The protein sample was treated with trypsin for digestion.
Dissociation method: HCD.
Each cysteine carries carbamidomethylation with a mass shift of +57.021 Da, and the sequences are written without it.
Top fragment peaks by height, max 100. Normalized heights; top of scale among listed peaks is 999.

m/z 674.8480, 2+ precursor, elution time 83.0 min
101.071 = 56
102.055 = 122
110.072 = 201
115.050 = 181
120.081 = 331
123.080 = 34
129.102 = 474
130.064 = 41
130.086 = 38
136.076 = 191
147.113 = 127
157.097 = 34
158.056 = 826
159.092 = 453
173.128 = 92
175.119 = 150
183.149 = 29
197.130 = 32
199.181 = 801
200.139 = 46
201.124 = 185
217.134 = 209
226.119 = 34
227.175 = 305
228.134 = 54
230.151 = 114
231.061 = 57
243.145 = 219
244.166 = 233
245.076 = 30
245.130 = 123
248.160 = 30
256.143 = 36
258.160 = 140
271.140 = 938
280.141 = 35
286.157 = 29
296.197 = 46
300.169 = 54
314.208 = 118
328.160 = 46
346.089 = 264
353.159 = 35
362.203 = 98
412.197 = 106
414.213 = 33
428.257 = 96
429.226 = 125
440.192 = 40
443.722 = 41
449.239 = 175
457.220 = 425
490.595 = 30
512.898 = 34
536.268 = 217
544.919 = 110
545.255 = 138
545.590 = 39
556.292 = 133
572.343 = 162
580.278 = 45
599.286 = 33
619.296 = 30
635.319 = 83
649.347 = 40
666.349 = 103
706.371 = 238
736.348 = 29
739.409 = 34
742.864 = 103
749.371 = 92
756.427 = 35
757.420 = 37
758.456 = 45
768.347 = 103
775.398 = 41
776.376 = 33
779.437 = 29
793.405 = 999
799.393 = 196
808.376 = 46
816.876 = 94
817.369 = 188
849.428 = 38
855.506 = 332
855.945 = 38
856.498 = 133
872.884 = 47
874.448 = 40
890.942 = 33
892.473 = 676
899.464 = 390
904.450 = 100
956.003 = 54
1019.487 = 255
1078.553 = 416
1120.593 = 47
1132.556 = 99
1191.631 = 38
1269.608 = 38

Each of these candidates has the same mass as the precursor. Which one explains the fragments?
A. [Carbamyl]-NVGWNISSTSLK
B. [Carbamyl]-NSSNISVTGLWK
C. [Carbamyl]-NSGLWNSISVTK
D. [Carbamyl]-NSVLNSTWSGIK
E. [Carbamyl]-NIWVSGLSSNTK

E
b and y ion matches: 3 for A, 3 for B, 4 for C, 3 for D and 15 for E.

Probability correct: 0.99
Annotated peaks:
mz,ion
129.102,y1-H2O
130.086,y1-NH3
147.113,y1
158.056,b1
159.092,immonium W
173.128,int. LS-CO
201.124,int. LS
230.151,y2-H2O
243.145,a2
248.160,y2
258.160,int. WV-CO
271.140,b2
286.157,int. WV
300.169,int. IW
362.203,y3
429.226,a3
440.192,b3-NH3
449.239,y4
457.220,b3
536.268,y5
556.292,b4
649.347,y6
706.371,y7
775.398,y8-H2O
776.376,y8-NH3
793.405,y8
892.473,y9
1078.553,y10
1191.631,y11